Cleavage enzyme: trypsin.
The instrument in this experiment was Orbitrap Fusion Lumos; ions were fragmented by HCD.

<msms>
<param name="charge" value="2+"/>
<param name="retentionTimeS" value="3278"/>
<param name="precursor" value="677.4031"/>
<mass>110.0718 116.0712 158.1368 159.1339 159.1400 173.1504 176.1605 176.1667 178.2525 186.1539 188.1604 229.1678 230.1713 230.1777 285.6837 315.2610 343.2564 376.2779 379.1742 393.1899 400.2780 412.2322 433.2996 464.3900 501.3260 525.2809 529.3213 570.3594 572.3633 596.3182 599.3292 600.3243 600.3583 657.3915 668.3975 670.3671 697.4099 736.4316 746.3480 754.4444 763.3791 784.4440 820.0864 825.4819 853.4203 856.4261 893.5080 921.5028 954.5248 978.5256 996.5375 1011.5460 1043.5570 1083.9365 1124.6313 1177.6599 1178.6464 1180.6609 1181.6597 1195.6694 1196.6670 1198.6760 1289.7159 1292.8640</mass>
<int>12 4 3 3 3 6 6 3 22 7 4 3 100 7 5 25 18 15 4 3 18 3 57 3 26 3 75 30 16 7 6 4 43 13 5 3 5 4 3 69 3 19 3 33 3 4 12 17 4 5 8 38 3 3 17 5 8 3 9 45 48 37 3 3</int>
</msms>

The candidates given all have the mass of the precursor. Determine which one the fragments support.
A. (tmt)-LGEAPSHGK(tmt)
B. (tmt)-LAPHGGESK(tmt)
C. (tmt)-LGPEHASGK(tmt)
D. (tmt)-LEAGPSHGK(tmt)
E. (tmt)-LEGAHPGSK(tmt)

A, that is, (tmt)-LGEAPSHGK(tmt). b and y ions matched: 16 for A, 4 for B, 8 for C, 12 for D and 8 for E.

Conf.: 99%
Peak annotations: 230.1713 whole tag | 529.3213 b3 | 754.4444 y5 | 433.2996 y2 | 600.3583 b4 | 1011.5460 y8 | 825.4819 y6 | 570.3594 y3 | 501.3260 a3 | 315.2610 a1 | 784.4440 b6 | 343.2564 b1 | 400.2780 b2 | 921.5028 b7 | 572.3633 a4 | 376.2779 y1 | 657.3915 y4 | 110.0718 immonium H | 893.5080 a7 | 978.5256 b8 | 668.3975 parent-H2O^2 | 697.4099 b5 | 379.1742 int. PSHG | 954.5248 y7 | 736.4316 y5-H2O | 393.1899 int. APSH